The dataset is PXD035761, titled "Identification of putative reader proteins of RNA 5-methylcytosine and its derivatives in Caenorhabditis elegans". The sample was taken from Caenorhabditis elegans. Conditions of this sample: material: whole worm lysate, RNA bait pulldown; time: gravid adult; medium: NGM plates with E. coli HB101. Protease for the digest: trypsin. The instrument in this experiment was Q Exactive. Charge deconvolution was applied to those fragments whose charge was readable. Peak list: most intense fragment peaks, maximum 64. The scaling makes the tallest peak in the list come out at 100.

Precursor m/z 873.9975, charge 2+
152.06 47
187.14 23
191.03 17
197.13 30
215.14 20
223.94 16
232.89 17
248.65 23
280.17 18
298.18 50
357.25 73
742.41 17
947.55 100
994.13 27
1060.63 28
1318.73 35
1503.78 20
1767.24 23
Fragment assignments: 357.25 y3+, 947.55 y8+, 1060.63 y9+, 1318.73 y11+, 215.14 b2+, 197.13 b2-H2O+, 298.18 b3-H2O+, 187.14 a2+
Interpretation: ITTLEEIYLNSLPIK
Confidence: 0.90
Modifications: none
Elemental formula: C81H135N17O25
Calculated monoisotopic mass: 1745.9815 Da
Precursor error: -0.6 ppm
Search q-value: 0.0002